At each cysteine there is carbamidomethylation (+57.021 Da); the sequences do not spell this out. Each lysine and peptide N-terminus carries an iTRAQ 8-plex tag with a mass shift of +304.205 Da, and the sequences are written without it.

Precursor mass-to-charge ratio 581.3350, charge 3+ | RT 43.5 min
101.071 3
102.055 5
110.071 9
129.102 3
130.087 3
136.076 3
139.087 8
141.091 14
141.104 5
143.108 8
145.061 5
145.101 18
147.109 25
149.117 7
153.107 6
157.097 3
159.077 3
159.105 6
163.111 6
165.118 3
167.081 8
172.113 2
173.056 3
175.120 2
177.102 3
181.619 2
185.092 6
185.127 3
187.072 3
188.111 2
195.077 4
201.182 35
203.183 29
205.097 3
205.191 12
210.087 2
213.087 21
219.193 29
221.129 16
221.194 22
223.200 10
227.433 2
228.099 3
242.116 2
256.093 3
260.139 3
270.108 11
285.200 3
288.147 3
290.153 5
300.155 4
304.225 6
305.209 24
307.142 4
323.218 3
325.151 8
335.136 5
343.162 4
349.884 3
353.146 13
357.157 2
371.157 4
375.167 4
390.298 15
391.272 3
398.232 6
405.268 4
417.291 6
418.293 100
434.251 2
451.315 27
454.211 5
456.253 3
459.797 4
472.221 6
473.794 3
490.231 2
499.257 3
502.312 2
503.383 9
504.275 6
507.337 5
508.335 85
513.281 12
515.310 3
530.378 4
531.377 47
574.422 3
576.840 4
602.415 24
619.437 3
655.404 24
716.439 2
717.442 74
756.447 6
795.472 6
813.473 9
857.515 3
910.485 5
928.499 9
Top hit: LLADPN(deam)GTFGK (prob. 98%)
Elemental formula: C65[13C]14H128N18[15N]2O23 | Cleavages seen: 10 of 10 | Order not shown by the fragments: none
Fragment matches:
int. N(deam)G-CO: 145.061
int. N(deam)G: 173.056
int. FG-CO: 177.102
int. DP-CO: 185.092
int. LA: 185.127
int. AD: 187.072
int. FG: 205.097
int. DP: 213.087
int. PN(deam)G: 270.108
int. LAD: 300.155
whole tag: 305.209
int. PN(deam)GT: 371.157
a1: 390.298
y5-H2O(2+): 398.232
b1: 418.293
y1: 451.315
a2: 503.383
y7-H2O(2+): 504.275
y2: 508.335
y7(2+): 513.281
b2: 531.377
a3: 574.422
b3: 602.415
y3: 655.404
b4: 717.442
y4: 756.447
y5: 813.473
y6-H2O: 910.485
y6: 928.499

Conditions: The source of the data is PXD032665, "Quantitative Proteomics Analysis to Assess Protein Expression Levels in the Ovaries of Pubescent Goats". This one is from Capra hircus. Peptides were generated by digestion with trypsin. Run on Q Exactive HF.